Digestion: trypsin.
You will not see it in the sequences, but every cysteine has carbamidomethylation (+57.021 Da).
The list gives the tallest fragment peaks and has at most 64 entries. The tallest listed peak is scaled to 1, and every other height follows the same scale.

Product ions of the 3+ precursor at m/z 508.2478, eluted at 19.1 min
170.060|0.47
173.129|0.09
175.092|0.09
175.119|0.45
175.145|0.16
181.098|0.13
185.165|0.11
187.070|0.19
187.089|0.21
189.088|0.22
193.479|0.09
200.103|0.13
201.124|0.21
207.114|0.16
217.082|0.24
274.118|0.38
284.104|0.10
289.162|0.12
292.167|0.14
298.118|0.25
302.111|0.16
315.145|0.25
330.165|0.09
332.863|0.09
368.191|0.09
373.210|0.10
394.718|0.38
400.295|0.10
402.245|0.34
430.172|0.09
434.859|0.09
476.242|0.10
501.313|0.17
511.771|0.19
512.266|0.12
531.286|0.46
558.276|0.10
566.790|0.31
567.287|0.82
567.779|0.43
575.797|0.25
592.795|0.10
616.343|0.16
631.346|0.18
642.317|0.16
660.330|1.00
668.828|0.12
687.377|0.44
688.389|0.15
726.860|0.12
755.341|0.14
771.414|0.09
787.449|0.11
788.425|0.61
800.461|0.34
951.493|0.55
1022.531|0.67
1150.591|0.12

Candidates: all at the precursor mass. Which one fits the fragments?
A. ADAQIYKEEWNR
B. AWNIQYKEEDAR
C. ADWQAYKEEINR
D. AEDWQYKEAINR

It's C: ADWQAYKEEINR. A count of matched b and y ions gives 4 for A, 2 for B, 15 for C and 3 for D.

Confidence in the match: almost certain, 99%
Fragment ions: y1 at 175.12, b2 at 187.07, internal QA at 200.10, internal DW-CO at 274.12, y2 at 289.16, internal YK at 292.17, internal DW at 302.11, internal WQ at 315.15, y6++ at 394.72, y3 at 402.25, internal DWQ at 430.17, y7++ at 476.24, y8++ at 511.77, y4 at 531.29, y9-H2O++ at 566.79, y9-NH3++ at 567.29, y9++ at 575.80, y5-H2O at 642.32, y5 at 660.33, y10++ at 668.83, y6-NH3 at 771.41, y6 at 788.43, y7 at 951.49, y8 at 1022.53, y9 at 1150.59